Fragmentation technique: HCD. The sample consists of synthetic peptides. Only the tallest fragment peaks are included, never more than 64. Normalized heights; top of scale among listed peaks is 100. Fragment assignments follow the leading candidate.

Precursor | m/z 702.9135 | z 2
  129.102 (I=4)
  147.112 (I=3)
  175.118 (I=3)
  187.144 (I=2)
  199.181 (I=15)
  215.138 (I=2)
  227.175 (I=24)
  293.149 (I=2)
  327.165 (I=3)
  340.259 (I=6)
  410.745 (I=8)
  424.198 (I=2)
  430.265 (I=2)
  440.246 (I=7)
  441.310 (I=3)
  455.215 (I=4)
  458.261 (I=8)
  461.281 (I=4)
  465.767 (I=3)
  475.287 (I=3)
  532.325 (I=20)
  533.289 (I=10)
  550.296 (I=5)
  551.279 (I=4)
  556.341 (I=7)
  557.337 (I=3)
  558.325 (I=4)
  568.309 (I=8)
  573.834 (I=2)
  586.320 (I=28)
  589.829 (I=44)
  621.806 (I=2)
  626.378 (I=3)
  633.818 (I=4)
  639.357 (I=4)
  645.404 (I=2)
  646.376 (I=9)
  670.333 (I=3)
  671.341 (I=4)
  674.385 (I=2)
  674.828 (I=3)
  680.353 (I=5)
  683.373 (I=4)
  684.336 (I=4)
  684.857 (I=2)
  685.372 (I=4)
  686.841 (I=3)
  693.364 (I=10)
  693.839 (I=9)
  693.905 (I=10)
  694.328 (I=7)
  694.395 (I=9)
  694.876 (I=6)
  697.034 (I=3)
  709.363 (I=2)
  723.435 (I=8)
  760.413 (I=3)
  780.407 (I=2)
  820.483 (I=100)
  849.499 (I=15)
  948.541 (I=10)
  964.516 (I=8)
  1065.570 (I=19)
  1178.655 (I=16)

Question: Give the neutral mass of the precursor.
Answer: 1403.812 Da, calculated as (m/z − 1.00728) × 2.

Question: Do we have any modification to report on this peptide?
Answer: No modification to report.

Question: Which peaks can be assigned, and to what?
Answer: [(129.102, "y1-H2O"), (147.112, "y1"), (187.144, "IT-CO internal"), (199.181, "a2"), (215.138, "IT internal"), (227.175, "b2"), (340.259, "b3"), (441.310, "b4"), (461.281, "y4"), (532.325, "y5"), (533.289, "y10++"), (556.341, "b5"), (589.829, "y11++"), (645.404, "y6"), (646.376, "y12++"), (693.905, "precursor-H2O++"), (694.395, "precursor-NH3++"), (760.413, "b7"), (849.499, "y8"), (964.516, "y9"), (1065.570, "y10"), (1178.655, "y11")]

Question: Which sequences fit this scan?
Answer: IIITDFGLASARK (99%)

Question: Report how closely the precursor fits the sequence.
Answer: The theoretical value, m/z 702.9141, yields a relative error of -0.9 ppm.